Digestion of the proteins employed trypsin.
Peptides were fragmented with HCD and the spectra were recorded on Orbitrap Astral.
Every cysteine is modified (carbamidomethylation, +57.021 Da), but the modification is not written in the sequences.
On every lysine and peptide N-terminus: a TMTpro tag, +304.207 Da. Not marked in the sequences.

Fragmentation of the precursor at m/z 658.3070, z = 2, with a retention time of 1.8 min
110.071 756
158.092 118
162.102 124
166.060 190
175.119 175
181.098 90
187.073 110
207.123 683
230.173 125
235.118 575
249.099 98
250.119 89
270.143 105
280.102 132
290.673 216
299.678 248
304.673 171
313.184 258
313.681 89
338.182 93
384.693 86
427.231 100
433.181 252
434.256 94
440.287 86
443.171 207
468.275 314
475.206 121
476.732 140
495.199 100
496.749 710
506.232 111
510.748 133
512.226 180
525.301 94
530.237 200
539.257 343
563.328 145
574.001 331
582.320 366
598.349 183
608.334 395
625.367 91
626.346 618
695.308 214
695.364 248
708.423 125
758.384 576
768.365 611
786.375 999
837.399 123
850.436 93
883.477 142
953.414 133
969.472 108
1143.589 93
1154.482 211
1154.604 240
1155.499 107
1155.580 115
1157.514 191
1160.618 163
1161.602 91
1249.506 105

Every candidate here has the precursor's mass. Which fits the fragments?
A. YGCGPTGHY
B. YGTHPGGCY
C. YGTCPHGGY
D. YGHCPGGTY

YGTCPHGGY, listed as C.

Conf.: confident
Fragment matches: 786.375 = b(4), 110.071 = imm(H), 626.346 = b(3), 768.365 = b(4)-H2O, 758.384 = a(4), 608.334 = b(3)-H2O, 539.257 = b(7)++, 468.275 = b(1), 433.181 = y(4), 530.237 = y(5), 598.349 = a(3), 510.748 = b(6)++, 525.301 = b(2), 440.287 = a(1)